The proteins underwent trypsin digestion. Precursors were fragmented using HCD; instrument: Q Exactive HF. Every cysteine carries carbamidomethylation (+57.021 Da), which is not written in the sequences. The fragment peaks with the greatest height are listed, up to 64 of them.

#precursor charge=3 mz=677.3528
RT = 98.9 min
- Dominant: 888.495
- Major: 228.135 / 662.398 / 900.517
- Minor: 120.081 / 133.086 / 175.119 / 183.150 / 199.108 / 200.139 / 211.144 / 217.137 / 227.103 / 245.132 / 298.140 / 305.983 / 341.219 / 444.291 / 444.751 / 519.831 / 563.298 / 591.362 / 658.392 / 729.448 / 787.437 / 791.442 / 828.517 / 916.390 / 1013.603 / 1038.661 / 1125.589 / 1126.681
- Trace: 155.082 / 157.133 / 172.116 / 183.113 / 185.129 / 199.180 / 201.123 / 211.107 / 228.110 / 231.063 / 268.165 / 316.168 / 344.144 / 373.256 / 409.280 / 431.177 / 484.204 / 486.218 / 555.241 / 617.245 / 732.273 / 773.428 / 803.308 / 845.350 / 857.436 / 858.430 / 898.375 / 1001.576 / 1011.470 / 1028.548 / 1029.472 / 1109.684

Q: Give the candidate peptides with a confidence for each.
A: LAN[+0.9840]GESIDDILPEAFAVVR
Estimated confidence: strong, 95%

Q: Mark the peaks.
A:
175.119,y1+
373.256,y3+
444.291,y4+
591.362,y5+
662.398,y6+
791.442,y7+
888.495,y8+
444.751,y8++
1001.576,y9+
185.129,b2+
486.218,b5+
916.390,b9+
1029.472,b10+
773.428,y7-H2O+
857.436,y16-NH3++
555.241,b6-H2O+
898.375,b9-H2O+
1011.470,b10-H2O+
157.133,a2+
183.113,SI-H2O internal
183.150,LP-CO internal
199.108,PE-CO internal
201.123,SI internal
211.144,LP internal
227.103,PE internal
231.063,DD internal
298.140,PEA internal
344.144,IDD internal
431.177,SIDD internal
120.081,Imm-F